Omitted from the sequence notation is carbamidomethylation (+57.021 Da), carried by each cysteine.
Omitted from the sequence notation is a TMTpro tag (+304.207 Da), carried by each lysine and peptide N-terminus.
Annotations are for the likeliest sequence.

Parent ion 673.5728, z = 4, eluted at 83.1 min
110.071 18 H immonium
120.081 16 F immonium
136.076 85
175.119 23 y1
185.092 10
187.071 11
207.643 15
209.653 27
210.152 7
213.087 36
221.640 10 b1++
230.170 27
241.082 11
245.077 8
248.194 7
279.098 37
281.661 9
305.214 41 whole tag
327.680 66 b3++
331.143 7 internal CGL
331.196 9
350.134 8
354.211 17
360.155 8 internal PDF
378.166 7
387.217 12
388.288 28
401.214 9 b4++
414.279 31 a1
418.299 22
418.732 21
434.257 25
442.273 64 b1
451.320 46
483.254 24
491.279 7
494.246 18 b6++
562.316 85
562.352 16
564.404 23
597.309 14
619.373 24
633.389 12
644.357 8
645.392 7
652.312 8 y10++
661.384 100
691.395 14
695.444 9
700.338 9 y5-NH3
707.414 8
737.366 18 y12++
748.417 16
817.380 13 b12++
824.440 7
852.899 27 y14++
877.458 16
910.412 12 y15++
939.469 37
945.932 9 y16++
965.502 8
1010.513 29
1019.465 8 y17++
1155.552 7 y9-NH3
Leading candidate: HPDFADACGLMNNNIEEQRR (0.90)
Modified residues: only the fixed ones
Calculated monoisotopic mass: 2690.2614 Da
Error: +0.3 ppm
Protein's organism: Homo sapiens
Measured neutral mass: 2690.262 Da
Stretches of unproven order: P2-D3, A7-C8, G9-L10, M11-N12, N13-R19

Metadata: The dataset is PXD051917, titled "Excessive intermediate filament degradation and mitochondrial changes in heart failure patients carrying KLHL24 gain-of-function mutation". Biological source: Homo sapiens. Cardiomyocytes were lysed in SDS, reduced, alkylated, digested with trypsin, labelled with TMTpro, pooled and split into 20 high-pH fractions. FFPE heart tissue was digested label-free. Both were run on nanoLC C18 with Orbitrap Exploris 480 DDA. Cleavage enzyme: trypsin. Fragmentation was carried out by HCD, with Orbitrap Exploris 480 as the instrument.